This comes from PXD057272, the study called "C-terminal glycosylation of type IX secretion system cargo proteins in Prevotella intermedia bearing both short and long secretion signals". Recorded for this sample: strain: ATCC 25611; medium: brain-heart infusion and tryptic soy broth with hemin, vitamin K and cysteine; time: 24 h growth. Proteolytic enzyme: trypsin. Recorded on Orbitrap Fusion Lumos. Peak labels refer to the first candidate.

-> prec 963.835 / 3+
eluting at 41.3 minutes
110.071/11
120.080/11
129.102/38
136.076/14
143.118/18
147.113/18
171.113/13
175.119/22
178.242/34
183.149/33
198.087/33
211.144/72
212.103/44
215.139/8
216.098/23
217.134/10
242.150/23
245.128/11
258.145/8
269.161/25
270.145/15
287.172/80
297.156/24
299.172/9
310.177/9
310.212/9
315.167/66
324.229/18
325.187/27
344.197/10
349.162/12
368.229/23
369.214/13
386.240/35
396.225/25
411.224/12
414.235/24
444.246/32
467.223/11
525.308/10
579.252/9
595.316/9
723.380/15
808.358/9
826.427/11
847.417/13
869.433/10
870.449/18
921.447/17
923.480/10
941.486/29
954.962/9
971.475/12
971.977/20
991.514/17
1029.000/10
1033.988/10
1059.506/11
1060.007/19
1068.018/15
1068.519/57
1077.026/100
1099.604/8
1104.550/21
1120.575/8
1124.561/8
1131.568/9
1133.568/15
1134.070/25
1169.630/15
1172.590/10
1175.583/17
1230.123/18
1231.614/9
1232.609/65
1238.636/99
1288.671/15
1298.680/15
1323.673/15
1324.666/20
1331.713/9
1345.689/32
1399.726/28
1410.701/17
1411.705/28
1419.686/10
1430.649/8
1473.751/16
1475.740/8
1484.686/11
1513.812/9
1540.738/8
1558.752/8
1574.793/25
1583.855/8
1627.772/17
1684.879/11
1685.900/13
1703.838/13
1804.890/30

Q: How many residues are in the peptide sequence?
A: 26 residues in total.

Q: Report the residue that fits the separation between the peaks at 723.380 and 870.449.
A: The peaks are 147.069 apart, matching phenylalanine (F) with residue mass 147.068.

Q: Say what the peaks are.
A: 1077.026: y18^2, 1238.636: y21^2, 287.172: a4, 211.144: internal PI, 315.167: b4, 1232.609: y10, 1068.519: y18-NH3^2, 212.103: internal PN, 386.240: a5, 183.149: internal PI-CO, 198.087: b3-H2O, 1345.689: y11, 1804.890: y15, 941.486: y7, 1399.726: b14-NH3, 325.187: internal IPN, 396.225: b5-H2O, 1134.070: y19^2 isotope, 1574.793: y13, 414.235: b5, 297.156: b4-H2O, 242.150: internal QL, 216.098: b3, 175.119: y1, 1104.550: y8, 971.977: y16^2 isotope, 324.229: internal PII, 1230.123: y21-NH3^2, 870.449: y6, 143.118: internal LG-CO, 1175.583: y9, 1473.751: y12, 1298.680: b13-NH3, 723.380: y5, 1133.568: y19^2, 1169.630: b12-NH3, 1068.018: y18-H2O^2, 136.076: imm. Y, 1703.838: y14, 171.113: internal LG, 349.162: internal PNH, 971.475: y16^2, 120.080: imm. F, 110.071: imm. H, 467.223: y3, 923.480: y7-H2O, 299.172: internal QLG, 595.316: y4, 579.252: internal PNHTE, 310.212: internal VPI, 258.145: internal TGV, 1124.561: y19-H2O^2

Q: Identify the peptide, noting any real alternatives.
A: GTGVVPIIPNHTETQLGAYAFQKYER [0.99]